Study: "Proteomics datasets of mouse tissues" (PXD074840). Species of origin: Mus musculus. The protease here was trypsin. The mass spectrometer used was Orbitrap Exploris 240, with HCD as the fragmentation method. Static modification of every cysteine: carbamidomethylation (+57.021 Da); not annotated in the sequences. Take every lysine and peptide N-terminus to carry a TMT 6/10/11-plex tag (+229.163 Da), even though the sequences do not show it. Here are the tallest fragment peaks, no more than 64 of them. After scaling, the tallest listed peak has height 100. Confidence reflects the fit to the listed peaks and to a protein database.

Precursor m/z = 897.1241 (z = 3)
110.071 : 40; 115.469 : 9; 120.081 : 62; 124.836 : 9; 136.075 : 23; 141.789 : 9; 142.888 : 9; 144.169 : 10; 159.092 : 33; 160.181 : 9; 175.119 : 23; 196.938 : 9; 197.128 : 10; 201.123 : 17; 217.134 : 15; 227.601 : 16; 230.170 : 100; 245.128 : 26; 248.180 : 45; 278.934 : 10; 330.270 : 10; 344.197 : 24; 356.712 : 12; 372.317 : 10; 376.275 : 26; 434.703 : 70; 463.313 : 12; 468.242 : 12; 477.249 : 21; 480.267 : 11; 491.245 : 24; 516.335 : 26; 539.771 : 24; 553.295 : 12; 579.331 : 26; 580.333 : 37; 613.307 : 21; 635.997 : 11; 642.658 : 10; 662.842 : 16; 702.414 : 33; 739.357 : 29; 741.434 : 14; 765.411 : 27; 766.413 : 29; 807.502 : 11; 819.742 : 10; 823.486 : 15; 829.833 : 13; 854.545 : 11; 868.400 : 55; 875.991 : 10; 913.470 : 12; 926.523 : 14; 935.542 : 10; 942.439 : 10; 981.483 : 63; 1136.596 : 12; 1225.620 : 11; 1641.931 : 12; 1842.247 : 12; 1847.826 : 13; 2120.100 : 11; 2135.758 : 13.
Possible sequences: {"ADHADEIPFVFASFFWGM[+15.9949]K": "99%"}
PTMs: oxidation on M18 | Mass error: +1.9 ppm | Intensity explained: 57% | Cleavages seen: 10 of 18 | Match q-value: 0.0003 | Protein's organism: Mus musculus | Neutral mass: 2688.350 Da | Residues whose order the peaks leave open: A1-H3, A4-D5, F11-F15, G17-M18
Matched peaks:
110.071	immonium H
120.081	immonium F
159.092	immonium W
217.134	PF-CO internal
230.170	intact tag
245.128	PF internal
344.197	PFV internal
376.275	y1
434.703	b6++
491.245	b7++
516.335	y3-CH4SO
539.771	b8++
553.295	b3
580.333	y3
613.307	b9++
662.842	b10++
702.414	y4-CH4SO
739.357	b5
766.413	y4
868.400	b6
981.483	b7